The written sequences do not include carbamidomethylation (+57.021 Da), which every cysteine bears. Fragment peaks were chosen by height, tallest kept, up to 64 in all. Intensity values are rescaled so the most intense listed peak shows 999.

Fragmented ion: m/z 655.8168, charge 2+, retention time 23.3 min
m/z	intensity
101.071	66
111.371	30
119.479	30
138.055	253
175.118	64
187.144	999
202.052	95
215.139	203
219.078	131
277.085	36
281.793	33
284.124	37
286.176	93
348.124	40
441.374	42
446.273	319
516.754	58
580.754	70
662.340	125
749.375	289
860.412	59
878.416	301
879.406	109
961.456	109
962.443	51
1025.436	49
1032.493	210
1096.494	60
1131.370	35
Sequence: TIAM[Oxidation]ESTDGLTR
Match probability: 0.90
Not ruled out: TISMESTDGLTR, 0.05
Calculated monoisotopic mass: 1309.6184 Da
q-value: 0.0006
Protein match: ATP synthase subunit beta (atpD, Q97PT6)
Residues: 58-69
Taxon: Streptococcus pneumoniae
Residues the ladder does not order: T1-I2, T7-D8, G9-T11
Annotated peaks (top candidate): {"187.144": "a2", "446.273": "y4", "878.416": "y8", "749.375": "y7", "1032.493": "y10-CH4SO", "215.139": "b2", "219.078": "int. AM[Oxidation]", "662.340": "y6", "961.456": "y9-CH4SO", "286.176": "b3", "175.118": "y1", "1096.494": "y10", "860.412": "y8-H2O", "348.124": "int. AM[Oxidation]E", "277.085": "int. M[Oxidation]E"}

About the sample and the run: The sample under study is from Streptococcus pneumoniae TIGR4. Sample details: strain: TIGR4; material: purified 70S ribosome; genotype: wild type; extract: in-gel trypsin digest, three gel slices. Proteins were subjected to digestion with trypsin. Instrument used: Q Exactive HF.